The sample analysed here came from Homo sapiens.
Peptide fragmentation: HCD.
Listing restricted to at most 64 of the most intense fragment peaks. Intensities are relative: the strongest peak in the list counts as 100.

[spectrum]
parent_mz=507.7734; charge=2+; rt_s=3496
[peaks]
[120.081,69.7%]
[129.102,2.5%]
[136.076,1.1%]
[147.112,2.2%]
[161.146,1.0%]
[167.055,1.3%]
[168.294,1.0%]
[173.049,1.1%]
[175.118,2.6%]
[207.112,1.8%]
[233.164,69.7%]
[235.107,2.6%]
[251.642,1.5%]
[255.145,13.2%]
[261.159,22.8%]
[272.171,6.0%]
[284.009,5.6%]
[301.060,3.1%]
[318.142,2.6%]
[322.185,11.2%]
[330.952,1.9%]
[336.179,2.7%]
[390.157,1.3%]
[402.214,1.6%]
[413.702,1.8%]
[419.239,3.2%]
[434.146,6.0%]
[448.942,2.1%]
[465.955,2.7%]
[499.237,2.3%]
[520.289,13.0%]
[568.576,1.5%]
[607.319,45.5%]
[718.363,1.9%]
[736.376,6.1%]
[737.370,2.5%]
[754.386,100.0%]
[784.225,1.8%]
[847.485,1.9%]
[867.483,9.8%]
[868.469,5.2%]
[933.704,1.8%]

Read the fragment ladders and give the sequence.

A neutral mass of 1013.532 Da follows from the precursor at m/z 507.7734 with charge 2+.

Reading from the C-terminal end, the y series starts at water plus a proton (19.018):
y1 175.118: +156.100 = R
y2 272.171: +97.053 = P
y3 419.239: +147.068 = F
y4 520.289: +101.050 = T
y5 607.319: +87.030 = S
y6 754.386: +147.067 = F
Spacing between the final y ion and MH+: 260.15 = maybe F + L/I; order not shown

Sequence with mass gaps: <gap 260.15>FSTFPR.

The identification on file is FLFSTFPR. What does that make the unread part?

260.15 Da is FL, whose residues add up to 260.152.
Peptide mass: 1013.533 Da (calculated).

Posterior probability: 99%
Explained peaks: 175.118 [y1], 272.171 [y2], 419.239 [y3], 520.289 [y4], 607.319 [y5], 754.386 [y6], 261.159 [b2], 255.145 [y2-NH3], 402.214 [y3-NH3], 251.642 [y4-H2O++], 736.376 [y6-H2O], 233.164 [a2], 207.112 [int. FS-CO], 235.107 [int. FS], 120.081 [Imm-F]